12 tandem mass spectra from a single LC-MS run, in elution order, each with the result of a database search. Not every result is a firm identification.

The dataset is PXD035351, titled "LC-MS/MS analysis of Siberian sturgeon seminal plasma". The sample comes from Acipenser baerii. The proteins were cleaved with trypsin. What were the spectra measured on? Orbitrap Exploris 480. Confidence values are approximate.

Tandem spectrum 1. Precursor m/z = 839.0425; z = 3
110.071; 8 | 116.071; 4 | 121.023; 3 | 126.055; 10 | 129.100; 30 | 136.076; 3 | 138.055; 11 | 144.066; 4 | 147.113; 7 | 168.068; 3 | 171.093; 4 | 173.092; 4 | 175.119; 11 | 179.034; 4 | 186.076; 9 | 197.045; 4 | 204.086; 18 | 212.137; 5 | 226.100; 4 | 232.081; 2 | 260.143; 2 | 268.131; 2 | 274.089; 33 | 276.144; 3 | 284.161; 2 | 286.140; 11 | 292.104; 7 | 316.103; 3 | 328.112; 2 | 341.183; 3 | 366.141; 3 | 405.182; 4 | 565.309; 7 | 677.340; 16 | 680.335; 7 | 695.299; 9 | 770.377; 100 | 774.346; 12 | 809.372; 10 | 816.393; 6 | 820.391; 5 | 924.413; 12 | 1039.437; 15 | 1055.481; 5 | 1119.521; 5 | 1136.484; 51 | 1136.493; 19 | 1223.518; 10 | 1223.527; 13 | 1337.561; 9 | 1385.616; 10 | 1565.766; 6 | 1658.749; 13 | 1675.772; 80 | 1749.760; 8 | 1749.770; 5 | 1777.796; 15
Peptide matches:
  M(+15.99)KETMKPSVENSPDDEDNLYR selected as M+1 - 95%
Fragment ions: y9 1136.484 | y8 1039.437 | y13-H2O 2+ 774.346 | y7 924.413 | y1 175.119 | y6 809.372 | y10 1223.518 | y11 1337.561 | y15 1749.760 | y5 680.335 | y4 565.309 | y18 2+ 1055.481 | b3 405.182 | Imm-Y 136.076 | b3-CH4SO 341.183 | PDD internal 328.112 | PSV internal 284.161

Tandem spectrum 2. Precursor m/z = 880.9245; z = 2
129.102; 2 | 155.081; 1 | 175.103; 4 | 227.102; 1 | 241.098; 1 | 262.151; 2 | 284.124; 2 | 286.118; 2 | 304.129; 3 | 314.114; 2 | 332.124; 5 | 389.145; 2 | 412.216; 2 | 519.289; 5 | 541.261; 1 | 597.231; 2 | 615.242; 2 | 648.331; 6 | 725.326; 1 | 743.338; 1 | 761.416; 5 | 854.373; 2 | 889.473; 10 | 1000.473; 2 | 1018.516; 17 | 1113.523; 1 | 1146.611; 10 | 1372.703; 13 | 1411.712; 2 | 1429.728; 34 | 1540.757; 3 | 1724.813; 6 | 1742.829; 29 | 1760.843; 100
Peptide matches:
  W(+15.99)EGPEKEQIESAVSR - 75%
Fragment ions: precursor 1760.843 | y13 1429.728 | y9 1018.516 | y12 1372.703 | y10 1146.611 | y8 889.473 | y6 648.331 | y7 761.416 | b2 332.124 | y5 519.289 | a2 304.129 | y14-H2O 1540.757 | y13-H2O 1411.712 | b3 389.145 | y2 262.151 | b7-H2O 854.373 | EGP internal 284.124 | b5 615.242 | GPEK internal 412.216 | b5-H2O 597.231 | b2-H2O 314.114 | b9 1113.523 | b6 743.338 | b6-H2O 725.326 | GP internal 155.081 | PE internal 227.102

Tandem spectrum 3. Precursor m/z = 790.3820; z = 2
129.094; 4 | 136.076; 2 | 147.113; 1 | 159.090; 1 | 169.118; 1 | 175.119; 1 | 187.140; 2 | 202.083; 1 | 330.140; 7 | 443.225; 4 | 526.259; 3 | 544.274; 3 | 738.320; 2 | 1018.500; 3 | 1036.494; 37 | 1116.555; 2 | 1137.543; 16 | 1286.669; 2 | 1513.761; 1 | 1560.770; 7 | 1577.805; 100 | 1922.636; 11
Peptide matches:
  NSQLTPYADELNSK - 90%
Fragment ions: y9 1036.494 | y10 1137.543 | b3 330.140 | b4 443.225 | b5-H2O 526.259 | b5 544.274 | Imm-Y 136.076 | y1 147.113 | b2 202.083

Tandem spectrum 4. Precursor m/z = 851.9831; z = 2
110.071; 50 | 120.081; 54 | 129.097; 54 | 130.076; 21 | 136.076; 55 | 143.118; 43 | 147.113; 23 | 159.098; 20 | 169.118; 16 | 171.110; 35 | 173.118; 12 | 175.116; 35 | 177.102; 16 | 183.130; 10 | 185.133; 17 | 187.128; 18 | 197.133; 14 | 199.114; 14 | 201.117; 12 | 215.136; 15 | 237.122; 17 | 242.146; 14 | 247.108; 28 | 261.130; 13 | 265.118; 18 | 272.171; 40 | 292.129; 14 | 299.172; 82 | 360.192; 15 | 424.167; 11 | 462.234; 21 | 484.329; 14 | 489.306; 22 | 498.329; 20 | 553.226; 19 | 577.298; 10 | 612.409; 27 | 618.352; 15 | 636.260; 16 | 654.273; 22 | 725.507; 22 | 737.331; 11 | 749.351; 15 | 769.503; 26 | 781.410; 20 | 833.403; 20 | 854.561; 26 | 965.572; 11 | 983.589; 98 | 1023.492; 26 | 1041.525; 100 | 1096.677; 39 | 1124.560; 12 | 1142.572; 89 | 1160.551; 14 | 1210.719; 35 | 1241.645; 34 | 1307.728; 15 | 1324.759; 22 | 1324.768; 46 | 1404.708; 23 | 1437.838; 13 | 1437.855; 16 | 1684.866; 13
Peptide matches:
  YTLNNIEEIKVIPR selected as M+1 - 99%
Fragment ions: y8 983.589 | Imm-Y 136.076 | y2 272.171 | y9 1096.677 | y1 175.116 | y10 1210.719 | b2-H2O 247.108 | y5 612.409 | y7 854.561 | y6 725.507 | y11 1324.759 | b2 265.118 | a2 237.122 | b3-H2O 360.192 | y11-NH3 1307.728 | y4 484.329 | y12 1437.838 | y8-H2O 965.572

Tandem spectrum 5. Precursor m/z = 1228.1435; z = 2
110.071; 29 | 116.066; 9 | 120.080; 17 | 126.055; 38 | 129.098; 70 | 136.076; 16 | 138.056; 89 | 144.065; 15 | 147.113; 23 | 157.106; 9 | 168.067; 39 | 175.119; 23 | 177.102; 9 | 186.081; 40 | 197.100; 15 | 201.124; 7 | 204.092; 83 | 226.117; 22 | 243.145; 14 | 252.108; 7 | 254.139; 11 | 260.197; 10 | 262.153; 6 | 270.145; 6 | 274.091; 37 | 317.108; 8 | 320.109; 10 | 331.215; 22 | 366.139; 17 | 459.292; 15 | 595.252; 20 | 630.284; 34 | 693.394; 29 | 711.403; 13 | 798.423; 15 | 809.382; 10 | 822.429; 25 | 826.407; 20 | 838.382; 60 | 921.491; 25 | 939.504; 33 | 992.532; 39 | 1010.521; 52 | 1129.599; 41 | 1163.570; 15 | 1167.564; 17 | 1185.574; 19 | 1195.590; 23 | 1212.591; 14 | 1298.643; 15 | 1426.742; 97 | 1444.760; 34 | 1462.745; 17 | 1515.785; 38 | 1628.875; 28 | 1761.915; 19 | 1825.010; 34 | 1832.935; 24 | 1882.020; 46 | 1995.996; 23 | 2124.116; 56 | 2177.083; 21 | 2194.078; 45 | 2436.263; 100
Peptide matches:
  GASDNKGPVLAWLHAVEAYQSLK selected as M+1 - 90%
Fragment ions: y12-H2O 1426.742 | b11 1010.521 | y17 1882.020 | y13 1515.785 | y16 1825.010 | b7 630.284 | y12 1444.760 | Imm-H 110.071 | y14 1628.875 | b10-H2O 921.491 | y1 147.113 | b21-H2O 2177.083 | b9 826.407 | Imm-Y 136.076 | y2 260.197 | b9-NH3 809.382 | SDN internal 317.108

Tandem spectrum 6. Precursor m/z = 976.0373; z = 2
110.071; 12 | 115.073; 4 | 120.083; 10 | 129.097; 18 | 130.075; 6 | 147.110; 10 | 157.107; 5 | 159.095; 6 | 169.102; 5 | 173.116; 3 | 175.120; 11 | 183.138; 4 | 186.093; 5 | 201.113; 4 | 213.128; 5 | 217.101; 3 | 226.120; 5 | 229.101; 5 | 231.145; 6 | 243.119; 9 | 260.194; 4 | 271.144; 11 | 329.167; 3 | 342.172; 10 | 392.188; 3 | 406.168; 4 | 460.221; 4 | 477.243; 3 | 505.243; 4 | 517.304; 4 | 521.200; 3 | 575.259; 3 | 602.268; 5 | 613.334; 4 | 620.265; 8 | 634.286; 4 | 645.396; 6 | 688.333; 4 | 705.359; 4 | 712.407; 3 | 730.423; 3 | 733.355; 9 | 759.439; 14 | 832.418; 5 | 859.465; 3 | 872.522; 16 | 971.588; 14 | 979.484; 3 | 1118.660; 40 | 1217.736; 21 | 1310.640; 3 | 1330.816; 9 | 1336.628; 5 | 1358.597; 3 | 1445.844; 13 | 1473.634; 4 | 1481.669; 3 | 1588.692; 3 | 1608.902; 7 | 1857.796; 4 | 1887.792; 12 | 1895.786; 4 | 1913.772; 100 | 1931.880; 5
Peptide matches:
  VGGQYDLVFVINKQELK selected as M+1 - 99%
Fragment ions: y9 1118.660 | y10 1217.736 | y7 872.522 | y8 971.588 | y6 759.439 | y12 1445.844 | Imm-F 120.083 | b4 342.172 | y1 147.110 | y11 1330.816 | b7 733.355 | b6 620.265 | y13 1608.902 | y5 645.396 | b6-H2O 602.268 | b8 832.418 | y2 260.194 | a7 705.359 | b5 505.243 | y4 517.304 | b9 979.484 | a5 477.243

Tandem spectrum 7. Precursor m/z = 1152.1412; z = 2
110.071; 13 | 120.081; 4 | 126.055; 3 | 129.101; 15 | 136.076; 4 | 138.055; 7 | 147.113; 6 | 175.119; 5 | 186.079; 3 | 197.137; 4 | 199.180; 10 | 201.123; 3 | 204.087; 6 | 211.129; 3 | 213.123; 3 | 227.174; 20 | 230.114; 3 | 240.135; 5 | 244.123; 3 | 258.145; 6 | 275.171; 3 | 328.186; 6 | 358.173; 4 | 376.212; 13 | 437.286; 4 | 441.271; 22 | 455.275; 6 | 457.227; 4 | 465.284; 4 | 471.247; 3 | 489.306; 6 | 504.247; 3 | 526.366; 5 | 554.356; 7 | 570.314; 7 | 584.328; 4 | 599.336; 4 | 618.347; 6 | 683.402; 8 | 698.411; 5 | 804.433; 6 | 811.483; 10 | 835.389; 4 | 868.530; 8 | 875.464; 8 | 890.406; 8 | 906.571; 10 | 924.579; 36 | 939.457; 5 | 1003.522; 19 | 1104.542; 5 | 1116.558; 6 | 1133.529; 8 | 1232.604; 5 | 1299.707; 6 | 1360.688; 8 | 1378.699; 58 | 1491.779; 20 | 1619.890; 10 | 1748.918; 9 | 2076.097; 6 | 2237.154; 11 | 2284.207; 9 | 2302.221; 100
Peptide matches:
  ILVDIEKLPYDKAWEITQK selected as M+1 - 99%
Fragment ions: y11 1378.699 | b8 924.579 | b4 441.271 | b2 227.174 | y12 1491.779 | y1-H2O 129.101 | y3 376.212 | b7 811.483 | y13 1619.890 | a2 199.180 | b8-H2O 906.571 | y14 1748.918 | b6 683.402 | y11-H2O 1360.688 | y7 875.464 | b5 554.356 | y1 147.113 | y6 804.433 | y5 618.347 | y4 489.306 | y2-NH3 258.145 | LVD internal 328.186 | y17 2076.097 | b11 1299.707 | b10-NH3 2+ 584.328 | Imm-Y 136.076 | VDIE internal 457.227 | TQ internal 230.114 | PYDK internal 504.247 | y2 275.171

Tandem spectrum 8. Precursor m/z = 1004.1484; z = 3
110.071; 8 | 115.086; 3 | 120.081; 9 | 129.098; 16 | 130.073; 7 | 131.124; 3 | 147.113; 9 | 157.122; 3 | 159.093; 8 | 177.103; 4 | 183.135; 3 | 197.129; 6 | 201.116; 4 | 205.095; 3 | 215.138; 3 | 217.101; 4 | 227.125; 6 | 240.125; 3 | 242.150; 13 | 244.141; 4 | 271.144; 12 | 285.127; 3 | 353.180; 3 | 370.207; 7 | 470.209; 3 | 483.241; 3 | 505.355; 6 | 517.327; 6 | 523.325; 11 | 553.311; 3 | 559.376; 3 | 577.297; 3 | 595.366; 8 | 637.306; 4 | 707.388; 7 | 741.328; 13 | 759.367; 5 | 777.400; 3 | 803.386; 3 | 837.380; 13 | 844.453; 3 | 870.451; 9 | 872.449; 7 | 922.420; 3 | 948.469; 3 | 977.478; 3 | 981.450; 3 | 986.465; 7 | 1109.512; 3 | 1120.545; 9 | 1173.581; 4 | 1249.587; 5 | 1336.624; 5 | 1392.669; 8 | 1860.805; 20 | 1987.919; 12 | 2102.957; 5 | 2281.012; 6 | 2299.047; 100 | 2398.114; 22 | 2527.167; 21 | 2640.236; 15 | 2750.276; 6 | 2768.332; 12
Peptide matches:
  LQQLEVPVLEPQAC(+45.99)SQYYPDRTTER selected as M+1 - 80%
Fragment ions: y19 2299.047 | y20 2398.114 | y21 2527.167 | y15 1860.805 | y22 2640.236 | b2 242.150 | y23 2768.332 | b3 370.207 | VP internal 197.129 | y23-H2O 2750.276 | y19-H2O 2281.012 | y6-H2O 759.367 | y17 2102.957 | b3-NH3 353.180 | y6 777.400

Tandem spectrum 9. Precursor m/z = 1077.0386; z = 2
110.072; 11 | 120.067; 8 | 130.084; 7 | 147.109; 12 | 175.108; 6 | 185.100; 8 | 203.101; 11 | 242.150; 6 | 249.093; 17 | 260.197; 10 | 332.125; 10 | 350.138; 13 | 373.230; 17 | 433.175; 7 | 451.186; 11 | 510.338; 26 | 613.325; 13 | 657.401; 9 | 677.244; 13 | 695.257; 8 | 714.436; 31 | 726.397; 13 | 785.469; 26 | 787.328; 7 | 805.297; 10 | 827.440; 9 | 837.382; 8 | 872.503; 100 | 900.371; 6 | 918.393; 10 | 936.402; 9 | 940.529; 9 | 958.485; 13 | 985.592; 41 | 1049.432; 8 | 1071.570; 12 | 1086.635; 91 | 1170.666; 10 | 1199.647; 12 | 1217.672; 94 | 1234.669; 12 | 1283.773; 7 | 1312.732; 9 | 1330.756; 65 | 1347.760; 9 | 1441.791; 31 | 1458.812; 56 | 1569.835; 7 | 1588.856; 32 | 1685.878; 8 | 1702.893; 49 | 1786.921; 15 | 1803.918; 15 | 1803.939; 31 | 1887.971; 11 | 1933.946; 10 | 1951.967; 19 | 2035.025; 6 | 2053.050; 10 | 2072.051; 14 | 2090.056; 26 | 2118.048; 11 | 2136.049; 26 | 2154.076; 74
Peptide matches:
  TTM(+15.99)TN(+0.98)EQLMTISAGFHLLK - 80%
Fragment ions: y8 872.503 | y11 1217.672 | y10 1086.635 | y12 1330.756 | y13 1458.812 | y15 1702.893 | y9 985.592 | y16 1803.939 | y6 714.436 | y13-NH3 1441.791 | y4 510.338 | y7 785.469 | TM(+15.99) internal 249.093 | y16-NH3 1786.921 | b3 350.138 | b6-H2O 677.244 | y11-H2O 1199.647 | b2 203.101 | Imm-H 110.072 | b4 451.186 | b8-H2O 918.393 | b3-H2O 332.125 | b7-H2O 805.297 | y2 260.197 | y17-NH3 1933.946 | b8 936.402 | y5 657.401 | y12-H2O 1312.732 | b9-H2O 1049.432 | y15-NH3 1685.878 | b6 695.257 | y1-NH3 130.084 | b4-H2O 433.175 | y14-H2O 1569.835 | a2 175.108 | QL internal 242.150 | y18-NH3 2035.025

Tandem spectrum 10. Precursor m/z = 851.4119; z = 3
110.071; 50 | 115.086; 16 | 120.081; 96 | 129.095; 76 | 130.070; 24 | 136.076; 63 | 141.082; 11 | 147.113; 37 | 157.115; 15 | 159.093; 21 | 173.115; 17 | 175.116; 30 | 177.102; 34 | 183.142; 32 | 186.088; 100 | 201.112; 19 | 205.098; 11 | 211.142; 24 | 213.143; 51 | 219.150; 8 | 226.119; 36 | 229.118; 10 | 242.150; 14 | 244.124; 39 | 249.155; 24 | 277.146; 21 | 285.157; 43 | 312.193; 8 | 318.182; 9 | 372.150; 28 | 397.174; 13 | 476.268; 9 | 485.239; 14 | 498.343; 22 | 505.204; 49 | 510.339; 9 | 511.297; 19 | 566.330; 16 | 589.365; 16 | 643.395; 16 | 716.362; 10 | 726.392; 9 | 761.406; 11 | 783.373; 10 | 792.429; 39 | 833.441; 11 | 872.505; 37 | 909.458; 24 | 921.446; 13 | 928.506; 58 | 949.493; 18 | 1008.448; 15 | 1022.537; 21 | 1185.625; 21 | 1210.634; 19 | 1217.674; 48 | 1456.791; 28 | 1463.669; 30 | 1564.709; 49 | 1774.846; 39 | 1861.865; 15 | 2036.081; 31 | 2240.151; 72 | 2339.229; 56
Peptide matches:
  GQVIYESPITC(+45.99)EYLDEVYAGKK selected as M+1 - 99%
Fragment ions: b2 186.088 | Imm-Y 136.076 | y13 1564.709 | b3 285.157 | y15 1774.846 | y1 147.113 | y12 1463.669 | y8 909.458 | y9 1022.537 | y10 1185.625 | y5 566.330 | y16 1861.865 | PIT internal 312.193

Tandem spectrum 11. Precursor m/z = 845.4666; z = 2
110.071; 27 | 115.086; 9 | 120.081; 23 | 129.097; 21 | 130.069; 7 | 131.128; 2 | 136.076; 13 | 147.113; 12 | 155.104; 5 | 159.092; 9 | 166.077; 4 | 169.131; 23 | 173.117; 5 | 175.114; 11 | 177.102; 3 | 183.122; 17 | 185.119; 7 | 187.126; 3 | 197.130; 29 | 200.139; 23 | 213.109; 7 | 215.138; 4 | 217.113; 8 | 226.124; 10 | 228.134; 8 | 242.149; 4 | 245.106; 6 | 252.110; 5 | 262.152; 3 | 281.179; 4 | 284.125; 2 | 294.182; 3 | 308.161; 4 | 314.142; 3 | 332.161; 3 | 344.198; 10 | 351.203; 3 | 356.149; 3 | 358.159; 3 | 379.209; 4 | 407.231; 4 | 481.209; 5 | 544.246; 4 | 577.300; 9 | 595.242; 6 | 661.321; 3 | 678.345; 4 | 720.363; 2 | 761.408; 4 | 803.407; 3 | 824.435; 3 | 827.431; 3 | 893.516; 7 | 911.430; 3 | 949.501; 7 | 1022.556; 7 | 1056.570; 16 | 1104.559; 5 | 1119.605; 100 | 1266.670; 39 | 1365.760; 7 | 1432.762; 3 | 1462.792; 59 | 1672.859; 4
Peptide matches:
  QVPVFPEETIVYLR - 90%
Fragment ions: y9 1119.605 | y12 1462.792 | y10 1266.670 | VP internal 197.130 | Imm-F 120.081 | a2 200.139 | Imm-Y 136.076 | PVF internal 344.198 | b2 228.134 | y11 1365.760 | y7 893.516 | y8 1022.556 | TI internal 215.138 | b3-NH3 308.161 | b4-NH3 407.231

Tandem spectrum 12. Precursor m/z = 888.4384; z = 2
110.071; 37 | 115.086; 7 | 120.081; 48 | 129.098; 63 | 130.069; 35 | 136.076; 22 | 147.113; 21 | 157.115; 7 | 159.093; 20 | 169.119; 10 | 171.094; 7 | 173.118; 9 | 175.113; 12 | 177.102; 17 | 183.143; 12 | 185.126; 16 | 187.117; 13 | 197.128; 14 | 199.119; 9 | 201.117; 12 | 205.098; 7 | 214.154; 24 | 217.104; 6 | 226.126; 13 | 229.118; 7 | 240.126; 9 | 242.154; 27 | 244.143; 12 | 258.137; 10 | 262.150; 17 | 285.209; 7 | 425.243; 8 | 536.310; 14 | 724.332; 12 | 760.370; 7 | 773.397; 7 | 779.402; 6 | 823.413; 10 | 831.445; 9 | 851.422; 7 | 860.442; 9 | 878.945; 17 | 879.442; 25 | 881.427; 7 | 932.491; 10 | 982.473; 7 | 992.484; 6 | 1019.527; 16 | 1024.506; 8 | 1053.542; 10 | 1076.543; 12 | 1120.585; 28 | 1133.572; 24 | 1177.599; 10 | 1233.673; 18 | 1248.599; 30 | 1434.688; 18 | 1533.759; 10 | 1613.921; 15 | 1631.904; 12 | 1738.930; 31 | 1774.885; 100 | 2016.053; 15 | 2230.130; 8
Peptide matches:
  QIVWN(+0.98)GPVGVFEWDK selected as M+1 - 80%
  Q(+0.98)IVWN(+0.98)GPVGVFEWDK - 10%
Deamidation and a 13C precursor both add about 1 Da.
Fragment ions (first sequence): precursor 1774.885 | Imm-F 120.081 | y11 1248.599 | b2 242.154 | precursor-NH3 2+ 879.442 | a2 214.154 | y10 1133.572 | y1 147.113 | Imm-W 159.093 | y12 1434.688 | precursor-H2O 2+ 878.945 | y9 1076.543 | y5 724.332 | y6 823.413 | y13 1533.759